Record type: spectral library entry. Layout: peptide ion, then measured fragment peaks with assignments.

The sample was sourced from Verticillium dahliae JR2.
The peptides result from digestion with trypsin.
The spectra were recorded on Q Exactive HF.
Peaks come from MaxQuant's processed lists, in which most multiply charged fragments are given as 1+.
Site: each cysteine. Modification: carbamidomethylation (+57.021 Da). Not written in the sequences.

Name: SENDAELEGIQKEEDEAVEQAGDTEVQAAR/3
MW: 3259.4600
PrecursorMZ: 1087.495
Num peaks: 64
230.078 3 int ND
240.098 6 int EQ-H2O
246.157 6 y2
258.108 3 int EQ
300.155 3 int LEG
301.114 3 int NDA
311.135 3
316.114 5 int DAE
317.193 12 y3
331.125 3 b3
428.143 3 b4-H2O
428.219 3 y4-NH3
430.155 4 int ENDA
445.252 16 y4
446.151 6 b4
499.176 3 b5-H2O
517.188 4 b5
544.320 15 y5
628.218 3 b6-H2O
629.209 3 b6-NH3
643.353 9
646.231 7 b6
673.369 9 y6
702.296 4
741.305 3 b7-H2O
742.296 4 b7-NH3
759.312 6 b7
774.411 33 y7
800.378 3
801.363 4
812.341 3
830.357 5
889.440 14 y8
911.412 3
912.403 3
929.430 8 y9-NH3
930.418 5
945.374 3 b9
946.459 100 y9
1000.456 8
1017.496 63 y10
1042.504 3
1058.465 9 b10
1099.519 3
1127.545 8 y11-H2O
1128.526 16 y11-NH3
1130.509 4
1145.554 30 y11
1171.542 4
1187.556 3
1228.578 3
1239.553 5
1242.582 5 y23-H2O++
1256.582 11 y12-H2O
1274.595 50 y12
1356.620 6
1373.661 15 y13
1444.680 6
1573.732 3 y15
1688.731 3
1816.774 4 b16
1869.790 4 b17-H2O
1887.772 3
1887.807 3 b17
Match confidence: firm, 99%

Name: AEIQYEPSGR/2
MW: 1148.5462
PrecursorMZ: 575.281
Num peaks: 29
80.171 7
84.738 7
86.097 100 imm L/I
102.055 11 imm E
105.754 7
107.967 7
129.103 13
131.119 10
133.060 12
154.167 7
154.208 7
155.081 8
158.964 31
173.093 47 a2
175.119 12 y1
201.088 90 b2
216.134 8
222.828 15
242.150 30 int IQ
272.559 7
273.022 8
416.226 79 y4
438.838 10
538.810 9
545.263 30 y5
708.332 82 y6
819.366 9 y7-NH3
836.385 15 y7
1183.928 9
Match confidence: firm, 99%

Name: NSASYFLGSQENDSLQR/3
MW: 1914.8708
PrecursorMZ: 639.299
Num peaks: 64
136.076 100 imm Y
143.118 92
147.113 14
157.061 12
157.134 17
159.092 14
159.113 10
167.093 10
171.113 26
173.129 54
174.087 18 a2
175.119 43 y1
181.097 11
183.149 17
185.056 9 b2-NH3
185.165 14
186.123 15
187.145 8
195.089 17
199.108 11
200.104 12
201.124 23
202.082 33 b2
207.113 23
211.145 9
213.088 9
215.139 11
216.098 9
223.107 15
225.098 9
233.165 12
235.108 36
240.135 16 int LGS-H2O
251.104 23
258.144 17 int LGS
266.161 10
267.150 10
271.177 9
273.119 16 b3
286.147 9
303.178 22 y2
304.128 9
311.140 8
352.163 11
398.173 11 int SYF
503.295 48 y4
511.288 11
602.326 33
618.324 21 y5
647.351 12
670.282 9 b6
715.340 9 y6-NH3
732.365 54 y6
775.403 8
812.463 79
819.443 11
861.406 52 y7
972.438 15 y8-NH3
1004.483 53
1076.493 10 y9
1116.501 9 y10-NH3
1133.516 31 y10
1152.604 30
1277.666 14
Match confidence: firm, 99%

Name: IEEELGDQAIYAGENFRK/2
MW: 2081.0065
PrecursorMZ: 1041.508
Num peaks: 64
157.134 6 int AI-CO
185.129 11 int AI
215.139 26 a2
222.594 4
225.124 2 b2-H2O
231.096 2 int EE-CO
241.083 13 int EE-H2O
243.134 54 b2
244.094 2 int DQ
256.166 12
259.092 31 int EE
286.140 7 int LGD
301.115 3 int GDQ
303.214 3 y2
326.174 3
352.115 2
354.167 9 b3-H2O
370.123 10 int EEE-H2O
372.178 35 b3
388.135 18 int EEE
414.197 2 int LGDQ
450.281 7 y3
455.213 3
473.224 6 a4
483.208 9 b4-H2O
485.239 6
501.220 38 b4
526.219 5
544.225 3
564.326 14 y4
569.278 2
586.309 7 a5
596.270 6
598.318 3
605.315 3
614.295 8 b5
622.291 3
640.318 2 y11-NH3++
693.352 6
725.304 2
750.389 44 y6
786.348 9 b7
791.409 2 y14++
791.899 3
821.425 52 y7
854.352 3
856.404 12
872.359 5
967.445 11 b9-H2O
969.475 5
984.486 100 y8
1080.531 3 b10-H2O
1097.573 46 y9
1165.570 3
1168.604 47 y10
1279.639 10 y11-NH3
1296.670 41 y11
1340.615 5
1411.699 16 y12
1451.675 3 y13-NH3
1468.328 2
1468.716 69 y13
1564.773 2 y14-NH3
1581.796 22 y14
Match confidence: firm, 99%

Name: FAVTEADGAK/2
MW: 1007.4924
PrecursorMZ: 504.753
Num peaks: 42
72.081 21 imm V
73.048 6
87.786 3
91.058 22
120.081 100 imm F
127.929 3
129.102 5 y1-H2O
147.113 6 y1
149.045 37
150.046 6
151.042 3
158.965 3
167.056 51
168.056 7
169.053 5
191.118 56 a2
193.253 3
219.113 43 b2
221.085 4
224.293 6
239.095 10
258.112 3
275.172 22 y3
281.050 38
299.062 50
300.061 78
305.063 3
344.976 12
345.976 22
359.028 6
360.028 11
372.875 4
416.037 26
418.995 15
432.823 4
450.836 12
461.236 13 y5
502.145 3
565.864 4
590.277 11 y6
691.322 31 y7
790.390 16 y8
Match confidence: firm, 99%